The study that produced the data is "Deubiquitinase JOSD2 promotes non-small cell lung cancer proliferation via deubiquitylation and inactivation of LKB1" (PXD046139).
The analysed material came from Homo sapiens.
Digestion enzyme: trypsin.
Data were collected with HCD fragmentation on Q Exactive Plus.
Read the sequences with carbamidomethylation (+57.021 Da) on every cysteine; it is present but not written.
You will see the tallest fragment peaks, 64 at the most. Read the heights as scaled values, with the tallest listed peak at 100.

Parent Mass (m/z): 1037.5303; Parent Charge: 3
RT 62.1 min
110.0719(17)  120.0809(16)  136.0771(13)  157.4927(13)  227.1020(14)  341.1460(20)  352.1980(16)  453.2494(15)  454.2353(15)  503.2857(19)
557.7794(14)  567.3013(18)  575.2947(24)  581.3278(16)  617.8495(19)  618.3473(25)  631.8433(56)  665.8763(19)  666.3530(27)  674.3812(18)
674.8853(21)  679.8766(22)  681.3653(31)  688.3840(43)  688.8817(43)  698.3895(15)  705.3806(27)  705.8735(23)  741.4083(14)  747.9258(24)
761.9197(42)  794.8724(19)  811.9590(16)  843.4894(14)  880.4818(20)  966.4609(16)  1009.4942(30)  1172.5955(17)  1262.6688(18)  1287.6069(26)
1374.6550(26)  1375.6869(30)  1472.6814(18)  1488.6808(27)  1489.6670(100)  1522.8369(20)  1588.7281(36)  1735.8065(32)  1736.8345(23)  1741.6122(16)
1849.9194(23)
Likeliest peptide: LTHTDLKPENILFVNSDYELTYNLEK at M+1 (60%) / LTHTDLKPENILFVN(+0.98)SDYELTYNLEK (30%)
From protein: Dual specificity protein kinase CLK2 (CLK2, P49760)
Organism: Homo sapiens
Observed mass: 3109.569 Da (M+1 peak)
Fragment annotation for the leading candidate:
  631.8433 b11 2+
  688.8817 b12 2+ 13C
  688.3840 b12 2+
  761.9197 b13 2+
  681.3653 b6
  1488.6808 y12
  666.3530 y5
  1374.6550 y11
  1287.6069 y10
  575.2947 b10 2+
  679.8766 b12-NH3 2+
  341.1460 internal PEN
  880.4818 y7
  1522.8369 b13
  503.2857 y4
  1262.6688 b11
  110.0719 imm. H
  1172.5955 y9
  120.0809 imm. F
  352.1980 b3
  454.2353 internal PENI
  453.2494 b4
  227.1020 internal PE
  136.0771 imm. Y